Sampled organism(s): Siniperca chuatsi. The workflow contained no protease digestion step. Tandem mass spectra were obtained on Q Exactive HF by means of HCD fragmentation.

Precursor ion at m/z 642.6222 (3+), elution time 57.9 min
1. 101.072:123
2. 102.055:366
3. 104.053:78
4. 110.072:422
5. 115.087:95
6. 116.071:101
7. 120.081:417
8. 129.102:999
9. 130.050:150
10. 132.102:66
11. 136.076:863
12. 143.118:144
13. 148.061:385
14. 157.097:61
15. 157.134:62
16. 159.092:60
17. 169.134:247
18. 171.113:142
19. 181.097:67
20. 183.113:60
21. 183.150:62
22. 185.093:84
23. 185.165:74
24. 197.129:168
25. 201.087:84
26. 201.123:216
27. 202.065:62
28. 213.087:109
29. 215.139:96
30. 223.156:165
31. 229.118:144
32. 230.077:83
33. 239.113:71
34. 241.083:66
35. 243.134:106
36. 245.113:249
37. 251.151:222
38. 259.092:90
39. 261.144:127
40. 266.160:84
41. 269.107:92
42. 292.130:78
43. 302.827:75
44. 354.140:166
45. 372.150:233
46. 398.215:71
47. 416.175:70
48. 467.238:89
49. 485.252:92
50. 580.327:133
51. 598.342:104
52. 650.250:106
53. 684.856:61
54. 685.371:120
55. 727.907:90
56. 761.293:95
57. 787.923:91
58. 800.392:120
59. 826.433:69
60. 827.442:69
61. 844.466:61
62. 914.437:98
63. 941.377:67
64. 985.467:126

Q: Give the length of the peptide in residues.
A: 16 residues long.

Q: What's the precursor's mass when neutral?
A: Applying (m/z − 1.00728) × 3 yields 1924.845 Da.

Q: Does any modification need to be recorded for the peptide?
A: No modification to report.

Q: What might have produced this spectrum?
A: HIFSISDNAYQFMHTD (prob. 0.99)

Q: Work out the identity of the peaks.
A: [(372.150, "y(3) +HTD"), (650.250, "y(5) +FM"), (941.377, "y(7) +YQ"), (251.151, "b(2) +HI"), (398.215, "b(3) +F"), (485.252, "b(4) +S"), (243.134, "b(4)++"), (598.342, "b(5) +I"), (685.371, "b(6) +S"), (800.392, "b(7) +D"), (914.437, "b(8) +N"), (985.467, "b(9) +A"), (354.140, "y(3)-H2O"), (761.293, "y(6)-NH3"), (467.238, "b(4)-H2O"), (580.327, "b(5)-H2O"), (223.156, "a(2)"), (183.113, "internal SI-H2O"), (201.123, "internal SI"), (230.077, "internal DN"), (239.113, "internal HT"), (269.107, "internal MH"), (292.130, "internal YQ"), (416.175, "internal FMH"), (101.072, "Imm-Q"), (104.053, "Imm-M"), (110.072, "Imm-H"), (120.081, "Imm-F"), (136.076, "Imm-Y")]

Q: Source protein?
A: Fast skeletal muscle myosin heavy chain isoform 2 (G0YU49), residues 154 to 169; number of other genes with the same peptide: 4.

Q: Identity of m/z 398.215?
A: m/z: 398.215 | Ion: b(3) | Description: the first 3 residues (HIF), charge 1+